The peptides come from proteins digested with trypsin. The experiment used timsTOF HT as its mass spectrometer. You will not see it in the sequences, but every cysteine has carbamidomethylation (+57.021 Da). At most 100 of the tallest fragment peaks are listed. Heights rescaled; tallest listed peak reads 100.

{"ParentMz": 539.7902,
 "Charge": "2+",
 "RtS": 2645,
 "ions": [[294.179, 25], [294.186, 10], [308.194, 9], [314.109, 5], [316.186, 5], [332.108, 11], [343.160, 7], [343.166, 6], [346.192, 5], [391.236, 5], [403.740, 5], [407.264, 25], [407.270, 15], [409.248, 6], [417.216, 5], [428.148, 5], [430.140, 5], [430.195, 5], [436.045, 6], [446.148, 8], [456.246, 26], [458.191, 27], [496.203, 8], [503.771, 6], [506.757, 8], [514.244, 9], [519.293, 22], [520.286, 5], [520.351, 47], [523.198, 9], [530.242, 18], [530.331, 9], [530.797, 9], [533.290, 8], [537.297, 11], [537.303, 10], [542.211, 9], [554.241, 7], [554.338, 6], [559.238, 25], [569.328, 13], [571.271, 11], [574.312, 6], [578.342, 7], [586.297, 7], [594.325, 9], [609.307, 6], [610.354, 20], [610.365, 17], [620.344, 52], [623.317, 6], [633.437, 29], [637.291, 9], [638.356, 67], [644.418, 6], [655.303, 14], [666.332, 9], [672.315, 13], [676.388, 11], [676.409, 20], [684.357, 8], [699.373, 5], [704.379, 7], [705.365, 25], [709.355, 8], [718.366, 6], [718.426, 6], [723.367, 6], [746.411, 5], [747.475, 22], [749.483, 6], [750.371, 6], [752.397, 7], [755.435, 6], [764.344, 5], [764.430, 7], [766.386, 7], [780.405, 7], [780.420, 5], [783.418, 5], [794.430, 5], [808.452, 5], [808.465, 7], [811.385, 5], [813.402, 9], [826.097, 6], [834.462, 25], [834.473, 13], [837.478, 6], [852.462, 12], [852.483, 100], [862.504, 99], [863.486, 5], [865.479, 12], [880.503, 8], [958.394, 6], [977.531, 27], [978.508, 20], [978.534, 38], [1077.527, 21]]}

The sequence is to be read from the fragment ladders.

Precursor (2+) at m/z 539.7902: neutral mass 1077.566 Da.

Beginning at water plus a proton (19.018), read the y ions from the C-terminus:
y2 294.179: +275.161 = a gap (could be F + K, in either order)
y3 407.264: +113.085 = L/I
y4 520.351: +113.087 = L/I
y5 633.437: +113.086 = L/I
y6 747.475: +114.038 = N
y7 862.504: +115.029 = D
y8 977.531: +115.027 = D
MH+ minus the last y ion: 101.04 = T

b ladder, read from the N-terminal end, beginning with a proton (1.007):
b 332.108: +331.101 = a gap (residues unknown)
b 446.148: +114.040 = N
b 559.238: +113.090 = L/I
b 672.315: +113.077 = L/I
Last b ion to MH+ minus water: 388.25 = a gap (residues unknown)

Together the steps give TDDNLLL[gap 275.161], with each open stretch written as its mass. I and L are not distinguished.

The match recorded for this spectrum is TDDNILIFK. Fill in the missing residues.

275.161 Da is FK, whose residues add up to 275.163.
Calculated mass 1077.571 Da; observed 1077.566 Da.

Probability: 99%
Peak labels:
294.179	y2
407.264	y3
520.351	y4
633.437	y5
747.475	y6
862.504	y7
977.531	y8
332.108	b3
446.148	b4
559.238	b5
672.315	b6
428.148	b4-18
542.211	b5-17
655.303	b6-17
530.797	p-18^2+
343.160	int DNI
456.246	int DNIL
458.191	int DDNI